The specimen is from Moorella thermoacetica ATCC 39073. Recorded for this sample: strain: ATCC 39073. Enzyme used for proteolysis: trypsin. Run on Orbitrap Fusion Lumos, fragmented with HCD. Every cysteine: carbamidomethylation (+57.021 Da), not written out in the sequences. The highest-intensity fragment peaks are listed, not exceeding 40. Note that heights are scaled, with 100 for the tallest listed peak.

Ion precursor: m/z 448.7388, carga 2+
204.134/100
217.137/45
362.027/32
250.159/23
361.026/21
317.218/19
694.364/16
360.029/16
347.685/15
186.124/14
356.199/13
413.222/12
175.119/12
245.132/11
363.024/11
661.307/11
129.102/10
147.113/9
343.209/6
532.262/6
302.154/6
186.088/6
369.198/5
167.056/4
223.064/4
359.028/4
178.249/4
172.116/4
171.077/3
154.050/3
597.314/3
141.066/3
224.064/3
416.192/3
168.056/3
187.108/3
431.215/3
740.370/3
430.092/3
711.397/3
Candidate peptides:
- ANPDRPAR - 0.99
Mods: none | Theoretical neutral mass: 895.4624 Da | Error: +0.7 ppm | Share of listed intensity explained: 23% | Cleavages seen: 5 of 7 | Residues the ladder does not order: P3-D4, P6-A7
Annotation:
175.119 → y1
343.209 → y3
250.159 → y4^2
711.397 → y6
356.199 → y6^2
413.222 → y7^2
186.088 → b2
597.314 → y5-NH3
694.364 → y6-NH3
347.685 → y6-NH3^2